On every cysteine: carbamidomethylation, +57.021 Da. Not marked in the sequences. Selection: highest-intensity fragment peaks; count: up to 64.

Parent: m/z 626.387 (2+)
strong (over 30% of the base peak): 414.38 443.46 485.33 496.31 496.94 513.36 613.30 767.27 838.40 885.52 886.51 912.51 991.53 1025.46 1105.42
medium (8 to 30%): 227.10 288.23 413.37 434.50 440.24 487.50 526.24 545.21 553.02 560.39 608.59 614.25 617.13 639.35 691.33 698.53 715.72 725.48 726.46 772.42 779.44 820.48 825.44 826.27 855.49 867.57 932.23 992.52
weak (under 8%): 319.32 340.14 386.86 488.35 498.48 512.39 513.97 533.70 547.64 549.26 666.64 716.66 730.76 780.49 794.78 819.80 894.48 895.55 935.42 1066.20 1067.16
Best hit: LILGELQAPAVK
Reliability: 0.99
Not ruled out: -
Modifications: none; Calculated mass: 1250.7598 Da; Explained intensity: 49%; Source protein: Coatomer subunit alpha-3 (Os09g0127800, Q0J3D9); Residues: 483-494; Species: Oryza sativa; Neutral mass: 1250.759 Da; Order taken from the database: A10-V11
Fragment annotation:
- b2+, 227.10
- b3+, 340.14
- y4+, 414.38
- y5+, 485.33
- y10++, 513.36
- b5+, 526.24
- y6+, 613.30
- y6+ M+1, 614.25
- prec-H2O++, 617.13
- b6+, 639.35
- y7+, 726.46
- b7+, 767.27
- b8-H2O+, 820.48
- b8+, 838.40
- y8+, 855.49
- y9-H2O+, 894.48
- y9-NH3+, 895.55
- y9+, 912.51
- b9+, 935.42
- y10+, 1025.46
- b11+, 1105.42

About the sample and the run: Taxon: Oryza sativa. Sample conditions: material: undifferentiated cultured cells; extract: tryptic digest. Cleaved with trypsin. Spectra were acquired on LTQ Orbitrap. Fragment masses are of low resolution, good to about 0.5 m/z.